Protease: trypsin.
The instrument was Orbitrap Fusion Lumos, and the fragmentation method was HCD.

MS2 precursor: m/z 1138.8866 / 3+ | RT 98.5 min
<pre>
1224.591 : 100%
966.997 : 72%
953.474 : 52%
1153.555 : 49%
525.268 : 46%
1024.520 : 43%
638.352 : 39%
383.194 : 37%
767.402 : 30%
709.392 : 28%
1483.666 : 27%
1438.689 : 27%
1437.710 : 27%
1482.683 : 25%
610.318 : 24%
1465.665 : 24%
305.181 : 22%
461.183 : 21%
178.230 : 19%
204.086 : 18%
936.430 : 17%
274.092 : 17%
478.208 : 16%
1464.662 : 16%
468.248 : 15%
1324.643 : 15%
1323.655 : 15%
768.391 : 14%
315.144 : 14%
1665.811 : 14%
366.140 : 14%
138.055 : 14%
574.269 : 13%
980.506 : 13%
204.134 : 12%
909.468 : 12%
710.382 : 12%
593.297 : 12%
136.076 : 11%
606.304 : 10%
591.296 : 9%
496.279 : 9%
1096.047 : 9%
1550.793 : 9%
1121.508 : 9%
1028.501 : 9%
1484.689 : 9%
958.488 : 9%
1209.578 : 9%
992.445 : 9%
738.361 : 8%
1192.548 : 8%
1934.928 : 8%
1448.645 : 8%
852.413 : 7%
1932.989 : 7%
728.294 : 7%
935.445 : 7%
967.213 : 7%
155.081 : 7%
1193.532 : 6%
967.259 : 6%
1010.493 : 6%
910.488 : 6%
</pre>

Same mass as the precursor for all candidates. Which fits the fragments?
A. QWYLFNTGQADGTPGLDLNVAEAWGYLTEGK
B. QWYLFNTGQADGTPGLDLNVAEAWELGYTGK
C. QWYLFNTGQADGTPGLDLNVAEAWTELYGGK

(B)
b and y ions matched: 21 for A, 24 for B and 20 for C.

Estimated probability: 99%
Annotated peaks: 136.076 -> imm Y | 155.081 -> internal PG | 204.134 -> y2 | 305.181 -> y3 | 315.144 -> b2 | 383.194 -> internal PGLD | 461.183 -> b3-17 | 468.248 -> y4 | 478.208 -> b3 | 496.279 -> internal PGLDL | 525.268 -> y5 | 574.269 -> b4-17 | 591.296 -> b4 | 610.318 -> internal PGLDLN | 638.352 -> y6 | 738.361 -> b5 | 767.402 -> y7 | 852.413 -> b6 | 909.468 -> y17-18^2 | 935.445 -> b7-18 | 936.430 -> b7-17 | 953.474 -> y8 | 958.488 -> y18-17^2 | 966.997 -> y18^2 | 992.445 -> b8-18 | 1010.493 -> b8 | 1024.520 -> y9 | 1121.508 -> b9-17 | 1153.555 -> y10 | 1192.548 -> b10-17 | 1209.578 -> b10 | 1224.591 -> y11 | 1323.655 -> y12 | 1437.710 -> y13 | 1464.662 -> b13-18 | 1465.665 -> b13-17 | 1482.683 -> b13 | 1550.793 -> y14 | 1665.811 -> y15 | 1932.989 -> y18